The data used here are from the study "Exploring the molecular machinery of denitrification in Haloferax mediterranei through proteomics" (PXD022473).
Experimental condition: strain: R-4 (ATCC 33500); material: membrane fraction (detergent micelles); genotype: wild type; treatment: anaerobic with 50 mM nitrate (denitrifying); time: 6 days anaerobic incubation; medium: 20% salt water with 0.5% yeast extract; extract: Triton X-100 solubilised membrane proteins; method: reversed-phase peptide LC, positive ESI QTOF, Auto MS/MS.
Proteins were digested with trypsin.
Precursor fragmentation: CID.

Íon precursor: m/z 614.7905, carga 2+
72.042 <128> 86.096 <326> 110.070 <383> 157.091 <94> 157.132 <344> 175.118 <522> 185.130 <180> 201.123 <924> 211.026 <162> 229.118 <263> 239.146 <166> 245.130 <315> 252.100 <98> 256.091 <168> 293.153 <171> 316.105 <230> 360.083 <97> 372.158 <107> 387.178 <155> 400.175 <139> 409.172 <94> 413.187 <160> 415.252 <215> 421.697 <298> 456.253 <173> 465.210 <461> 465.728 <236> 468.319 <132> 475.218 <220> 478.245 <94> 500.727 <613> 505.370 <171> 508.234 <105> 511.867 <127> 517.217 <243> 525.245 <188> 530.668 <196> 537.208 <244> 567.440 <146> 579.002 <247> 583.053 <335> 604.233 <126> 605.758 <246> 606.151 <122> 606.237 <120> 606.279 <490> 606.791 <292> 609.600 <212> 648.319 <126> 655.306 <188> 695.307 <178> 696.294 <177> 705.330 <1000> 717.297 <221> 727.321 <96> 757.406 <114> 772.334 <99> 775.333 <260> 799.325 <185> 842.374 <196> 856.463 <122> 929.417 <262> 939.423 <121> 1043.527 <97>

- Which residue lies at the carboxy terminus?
  Arginine, i.e. R.

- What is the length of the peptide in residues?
  The peptide has 11 residues.

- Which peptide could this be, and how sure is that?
  - DIASHGNPFDR (very high, 99%)

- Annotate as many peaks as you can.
  imm L/I: 86.096
imm H: 110.070
y1: 175.118
a2: 201.123
b2: 229.118
b4: 387.178
y7-NH3 2+: 413.187
y7 2+: 421.697
y8 2+: 465.210
y9 2+: 500.727
p-NH3 2+: 606.279
y5: 648.319
b7: 695.307
y6: 705.330
b8-NH3: 775.333
y7: 842.374
y8: 929.417
b9: 939.423

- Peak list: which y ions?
  y1, y5, y6, y7, y8 and y9.

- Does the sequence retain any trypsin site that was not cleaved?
  Count: 0.

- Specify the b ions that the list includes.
  b2, b4, b7 and b9.

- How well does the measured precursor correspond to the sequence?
  Error +2.6 ppm vs. calculated m/z 614.7889.